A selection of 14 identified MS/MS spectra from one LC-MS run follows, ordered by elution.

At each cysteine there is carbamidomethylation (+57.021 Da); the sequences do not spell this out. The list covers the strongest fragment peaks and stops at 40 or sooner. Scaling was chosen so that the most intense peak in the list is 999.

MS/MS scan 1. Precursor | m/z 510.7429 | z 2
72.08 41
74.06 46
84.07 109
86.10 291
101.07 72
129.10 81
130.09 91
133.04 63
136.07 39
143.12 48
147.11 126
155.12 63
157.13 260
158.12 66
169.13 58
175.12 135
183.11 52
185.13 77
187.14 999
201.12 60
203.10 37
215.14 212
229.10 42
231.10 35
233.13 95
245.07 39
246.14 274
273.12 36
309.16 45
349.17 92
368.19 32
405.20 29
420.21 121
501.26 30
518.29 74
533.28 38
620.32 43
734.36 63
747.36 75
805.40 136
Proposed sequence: CLNDLTER
Probability: 95%
Mass error: +0.6 ppm
Explained intensity: 17%
Precursor neutral mass: 1019.471 Da
Residues the ladder does not order: C1-L2, N3-D4, T6-E7
Ions assigned: [(86.10, "L/I immonium"), (175.12, "y1"), (747.36, "y6"), (518.29, "y4"), (133.04, "a1"), (74.06, "T immonium"), (501.26, "y4-NH3"), (405.20, "y3")]

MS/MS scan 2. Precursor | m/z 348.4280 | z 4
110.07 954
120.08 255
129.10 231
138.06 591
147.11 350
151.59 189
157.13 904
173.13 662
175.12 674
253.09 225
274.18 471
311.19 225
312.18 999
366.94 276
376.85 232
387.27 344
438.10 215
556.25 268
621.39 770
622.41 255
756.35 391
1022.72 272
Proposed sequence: AM(+15.99)ADLDHPHIVR
Probability: 90%
Mass error: +0.4 ppm
Explained intensity: 35%
Precursor neutral mass: 1389.683 Da
Residues the ladder does not order: A1-H7, P8-H9
Ions assigned: [(110.07, "H immonium"), (621.39, "y5"), (175.12, "y1"), (274.18, "y2"), (387.27, "y3"), (311.19, "y5²⁺")]

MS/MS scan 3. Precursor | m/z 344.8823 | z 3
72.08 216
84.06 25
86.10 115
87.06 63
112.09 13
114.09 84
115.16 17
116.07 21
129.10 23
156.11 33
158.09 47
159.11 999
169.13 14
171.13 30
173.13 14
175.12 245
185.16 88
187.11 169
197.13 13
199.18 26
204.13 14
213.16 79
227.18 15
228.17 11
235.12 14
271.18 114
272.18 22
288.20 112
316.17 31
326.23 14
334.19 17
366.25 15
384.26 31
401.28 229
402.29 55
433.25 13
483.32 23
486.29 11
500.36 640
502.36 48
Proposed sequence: HPVVAQIIR
Probability: 99%
Mass error: +1.0 ppm
Explained intensity: 32%
Precursor neutral mass: 1031.625 Da
Residues the ladder does not order: H1-P2, A5-Q6
Ions assigned: [(175.12, "y1"), (401.28, "y3"), (72.08, "V immonium"), (86.10, "L/I immonium"), (271.18, "y2-NH3"), (288.20, "y2"), (158.09, "y1-NH3"), (384.26, "y3-NH3"), (316.17, "b3-H2O"), (334.19, "b3"), (235.12, "b2"), (112.09, "R-NH3 immonium"), (433.25, "b4"), (486.29, "b5-H2O")]

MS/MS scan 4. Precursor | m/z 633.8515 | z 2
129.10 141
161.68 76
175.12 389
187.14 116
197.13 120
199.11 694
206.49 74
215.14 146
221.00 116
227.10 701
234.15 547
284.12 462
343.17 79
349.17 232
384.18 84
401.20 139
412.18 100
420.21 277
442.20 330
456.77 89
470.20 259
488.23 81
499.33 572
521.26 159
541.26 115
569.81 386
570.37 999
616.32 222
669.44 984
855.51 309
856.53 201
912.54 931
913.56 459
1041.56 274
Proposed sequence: GAPEGWVAPVKR
Probability: 99%
Mass error: +0.3 ppm
Explained intensity: 64%
Precursor neutral mass: 1265.688 Da
Residues the ladder does not order: G1-A2, P3-E4, P9-K11
Ions assigned: [(570.37, "y5"), (669.44, "y6"), (912.54, "y8"), (227.10, "int(PE)"), (199.11, "int(PE-CO)"), (499.33, "y4"), (284.12, "int(PEG)"), (175.12, "y1"), (569.81, "y10²⁺"), (855.51, "y7"), (470.20, "int(PEGW)"), (412.18, "b5"), (456.77, "y8²⁺"), (384.18, "a5")]

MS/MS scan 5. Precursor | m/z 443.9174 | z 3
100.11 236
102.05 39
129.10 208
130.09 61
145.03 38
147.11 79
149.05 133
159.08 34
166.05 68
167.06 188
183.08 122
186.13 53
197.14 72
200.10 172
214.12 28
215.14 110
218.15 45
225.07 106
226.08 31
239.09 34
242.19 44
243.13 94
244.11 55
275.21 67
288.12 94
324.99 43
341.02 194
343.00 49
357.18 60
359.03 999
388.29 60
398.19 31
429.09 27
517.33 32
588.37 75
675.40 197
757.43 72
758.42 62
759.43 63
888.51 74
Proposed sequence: AQLENVSAELKK
Probability: 99%
Mass error: +0.3 ppm
Explained intensity: 30%
Precursor neutral mass: 1328.730 Da
Residues the ladder does not order: A1-Q2, L3-E4, N5-V6
Ions assigned: [(129.10, "y1-H2O"), (675.40, "y6"), (200.10, "b2"), (183.08, "b2-NH3"), (288.12, "int(SAE)"), (147.11, "y1"), (588.37, "y5"), (888.51, "y8"), (275.21, "y2"), (357.18, "int(LEN)"), (388.29, "y3"), (102.05, "E immonium"), (517.33, "y4")]

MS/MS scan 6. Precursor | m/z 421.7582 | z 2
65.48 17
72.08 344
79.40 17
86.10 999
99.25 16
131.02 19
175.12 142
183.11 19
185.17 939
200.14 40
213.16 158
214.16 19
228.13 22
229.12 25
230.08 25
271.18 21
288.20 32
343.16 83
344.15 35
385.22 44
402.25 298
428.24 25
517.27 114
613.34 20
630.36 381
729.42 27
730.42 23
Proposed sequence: LVLDNIR
Probability: 99%
Mass error: -0.4 ppm
Explained intensity: 95%
Precursor neutral mass: 841.502 Da
Residues the ladder does not order: none
Ions assigned: [(86.10, "L/I immonium"), (185.17, "a2"), (630.36, "y5"), (72.08, "V immonium"), (402.25, "y3"), (213.16, "b2"), (175.12, "y1"), (517.27, "y4"), (343.16, "int(LDN)"), (385.22, "y3-NH3"), (200.14, "int(NI-CO)"), (288.20, "y2"), (729.42, "y6"), (229.12, "int(LD)"), (230.08, "int(DN)"), (228.13, "int(NI)"), (271.18, "y2-NH3")]

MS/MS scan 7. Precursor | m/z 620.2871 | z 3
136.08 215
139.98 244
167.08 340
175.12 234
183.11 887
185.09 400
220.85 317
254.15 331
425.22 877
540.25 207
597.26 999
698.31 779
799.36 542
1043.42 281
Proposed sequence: VTAPSVNFDETTGDYSR
Probability: 90%
Mass error: +0.7 ppm
Explained intensity: 88%
Precursor neutral mass: 1857.839 Da
Residues the ladder does not order: V1-F8, D9-E10, G13-D14, Y15-S16
Ions assigned: [(597.26, "y5"), (183.11, "b2-H2O"), (425.22, "y3"), (698.31, "y6"), (799.36, "y7"), (185.09, "int(PS)"), (167.08, "int(PS-H2O)"), (254.15, "b3-H2O"), (1043.42, "y9"), (175.12, "y1"), (136.08, "Y immonium")]

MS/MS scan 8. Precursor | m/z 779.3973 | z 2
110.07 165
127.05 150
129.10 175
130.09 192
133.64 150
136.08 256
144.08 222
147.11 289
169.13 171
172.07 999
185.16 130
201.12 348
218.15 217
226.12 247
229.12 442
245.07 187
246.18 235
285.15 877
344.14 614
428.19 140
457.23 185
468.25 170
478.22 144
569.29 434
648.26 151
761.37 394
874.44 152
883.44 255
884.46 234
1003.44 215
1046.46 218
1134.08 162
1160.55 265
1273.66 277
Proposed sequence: NGILNYSNITSYAK
Probability: 99%
Mass error: -2.2 ppm
Explained intensity: 48%
Precursor neutral mass: 1556.780 Da
Residues the ladder does not order: N1-G2, N5-Y6, S7-I9, T10-Y12
Ions assigned: [(172.07, "b2"), (285.15, "b3"), (569.29, "y5"), (201.12, "y2-NH3"), (147.11, "y1"), (1160.55, "y10"), (136.08, "Y immonium"), (883.44, "y8"), (144.08, "a2"), (218.15, "y2"), (130.09, "y1-NH3"), (129.10, "y1-H2O")]
Probably co-isolated: VEDLVEIGDEVDVK (2+), giving b2 229.12, y2 246.18, b3 344.14, b4 457.23, y7 761.37, y8 874.44

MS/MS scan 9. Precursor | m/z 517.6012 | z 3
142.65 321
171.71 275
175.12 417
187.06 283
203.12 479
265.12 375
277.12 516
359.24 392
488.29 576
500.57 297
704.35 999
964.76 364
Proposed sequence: VMFEIAGVSEEIAR
Probability: 90%
Mass error: +0.5 ppm
Explained intensity: 64%
Precursor neutral mass: 1549.782 Da
Residues the ladder does not order: V1-V8, S9-E10, I12-A13
Ions assigned: [(704.35, "y6"), (488.29, "y4"), (277.12, "int(FE)"), (203.12, "a2"), (175.12, "y1"), (359.24, "y3")]

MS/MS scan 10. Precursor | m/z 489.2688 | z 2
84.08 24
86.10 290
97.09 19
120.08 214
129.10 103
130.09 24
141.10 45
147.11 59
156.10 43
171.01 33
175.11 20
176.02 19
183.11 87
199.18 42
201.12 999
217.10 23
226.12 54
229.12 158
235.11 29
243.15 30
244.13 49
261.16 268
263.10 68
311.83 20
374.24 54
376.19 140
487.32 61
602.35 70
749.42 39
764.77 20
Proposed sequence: DLFDLINK
Probability: 99%
Mass error: +0.1 ppm
Explained intensity: 86%
Precursor neutral mass: 976.523 Da
Residues the ladder does not order: D1-L2
Ions assigned: [(201.12, "a2"), (86.10, "L/I immonium"), (261.16, "y2"), (120.08, "F immonium"), (229.12, "b2"), (376.19, "b3"), (129.10, "y1-H2O"), (602.35, "y5"), (263.10, "int(FD)"), (487.32, "y4"), (147.11, "y1"), (374.24, "y3"), (244.13, "y2-NH3"), (749.42, "y6"), (243.15, "y2-H2O"), (235.11, "int(FD-CO)"), (84.08, "K-NH3 immonium"), (130.09, "y1-NH3")]

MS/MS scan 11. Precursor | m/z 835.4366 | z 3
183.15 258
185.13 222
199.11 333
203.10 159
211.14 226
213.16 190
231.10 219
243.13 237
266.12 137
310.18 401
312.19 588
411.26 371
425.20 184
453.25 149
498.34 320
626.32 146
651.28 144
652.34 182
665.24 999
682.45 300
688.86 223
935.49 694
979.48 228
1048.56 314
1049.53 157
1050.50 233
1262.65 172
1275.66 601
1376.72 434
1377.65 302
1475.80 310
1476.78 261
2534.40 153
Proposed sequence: AITEDGSIEIVTPDHEDALPILR
Probability: 90%
Mass error: +2.9 ppm
Explained intensity: 28%
Precursor neutral mass: 2503.288 Da
Residues the ladder does not order: A1-I2, T3-I10, P13-D17, A18-L19, P20-R23
Ions assigned: [(1275.66, "y11"), (1376.72, "y12"), (411.26, "int(IVTP)"), (498.34, "y4"), (1475.80, "y13"), (682.45, "y6"), (688.86, "y12²⁺"), (185.13, "b2")]

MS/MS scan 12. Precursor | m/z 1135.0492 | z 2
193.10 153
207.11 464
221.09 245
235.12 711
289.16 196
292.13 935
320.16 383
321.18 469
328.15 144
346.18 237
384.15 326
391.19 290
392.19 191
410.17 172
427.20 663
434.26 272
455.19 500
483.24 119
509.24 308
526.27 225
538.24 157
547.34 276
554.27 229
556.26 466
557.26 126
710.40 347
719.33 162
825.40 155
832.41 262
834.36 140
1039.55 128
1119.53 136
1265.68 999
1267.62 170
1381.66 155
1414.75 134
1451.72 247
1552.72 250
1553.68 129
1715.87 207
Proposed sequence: AYGYVYTADPETLDYLISSK
Probability: 99%
Mass error: +0.0 ppm
Explained intensity: 63%
Precursor neutral mass: 2268.084 Da
Residues the ladder does not order: A1-G3, Y6-T7, A8-D9, P10-E11, T12-D14, S18-K20
Ions assigned: [(1265.68, "y11"), (292.13, "b3"), (427.20, "a4"), (455.19, "b4"), (321.18, "y3"), (556.26, "int(PETLD)"), (207.11, "a2"), (320.16, "int(GYV)"), (710.40, "y6"), (384.15, "int(YGY)"), (547.34, "y5"), (434.26, "y4"), (1451.72, "y13"), (554.27, "b5"), (526.27, "a5"), (1715.87, "y15"), (719.33, "int(PETLDY)"), (328.15, "int(PET)"), (1039.55, "y9")]

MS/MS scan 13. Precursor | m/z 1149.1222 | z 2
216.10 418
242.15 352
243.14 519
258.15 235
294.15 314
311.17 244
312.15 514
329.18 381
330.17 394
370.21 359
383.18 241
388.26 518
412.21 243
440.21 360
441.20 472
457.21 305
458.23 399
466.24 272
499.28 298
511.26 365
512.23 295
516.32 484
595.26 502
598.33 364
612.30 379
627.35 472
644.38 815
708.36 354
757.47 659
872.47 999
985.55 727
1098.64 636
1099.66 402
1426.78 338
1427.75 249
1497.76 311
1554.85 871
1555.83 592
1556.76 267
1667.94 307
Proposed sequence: QSLEATLGADNVIIDIQQLQK
Probability: 99%
Mass error: +1.0 ppm
Explained intensity: 70%
Precursor neutral mass: 2296.230 Da
Residues the ladder does not order: Q1-S2, A5-T6, G8-A9, D10-V12, L19-K21
Ions assigned: [(872.47, "y7"), (1554.85, "y14"), (644.38, "y5"), (985.55, "y8"), (757.47, "y6"), (1098.64, "y9"), (243.14, "int(LE)"), (388.26, "y3"), (312.15, "b3-NH3"), (516.32, "y4"), (441.20, "b4-NH3"), (627.35, "y5-NH3"), (216.10, "b2"), (458.23, "b4"), (330.17, "int(SLE)"), (329.18, "b3"), (612.30, "b6-H2O"), (440.21, "b4-H2O"), (370.21, "int(IQQ)"), (1426.78, "y12"), (1667.94, "y15"), (499.28, "y4-NH3"), (512.23, "b5-NH3"), (311.17, "b3-H2O"), (258.15, "y2-NH3")]

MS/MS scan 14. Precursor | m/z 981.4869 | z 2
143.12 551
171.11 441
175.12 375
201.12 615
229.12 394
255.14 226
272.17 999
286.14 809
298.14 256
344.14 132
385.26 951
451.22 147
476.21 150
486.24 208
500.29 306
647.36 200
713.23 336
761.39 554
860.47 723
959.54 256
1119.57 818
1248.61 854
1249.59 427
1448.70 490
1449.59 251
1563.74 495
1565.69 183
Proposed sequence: GIDIDSLECVVNFDIPR
Probability: 99%
Mass error: +1.4 ppm
Explained intensity: 83%
Precursor neutral mass: 1960.959 Da
Residues the ladder does not order: G1-I2, S6-L7
Ions assigned: [(272.17, "y2"), (385.26, "y3"), (1248.61, "y10"), (1119.57, "y9"), (286.14, "b3"), (860.47, "y7"), (201.12, "int(SL)"), (761.39, "y6"), (143.12, "a2"), (1563.74, "y13"), (1448.70, "y12"), (171.11, "b2"), (229.12, "int(ID)"), (175.12, "y1"), (500.29, "y4"), (959.54, "y8"), (255.14, "y2-NH3"), (647.36, "y5")]

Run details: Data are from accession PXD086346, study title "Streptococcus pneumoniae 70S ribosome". The sample was obtained from Streptococcus pneumoniae TIGR4. Sample details: strain: TIGR4; material: purified 70S ribosome; extract: in-gel trypsin digest, three gel slices. Digestion: trypsin. The mass spectrometer used for acquisition was Q Exactive HF.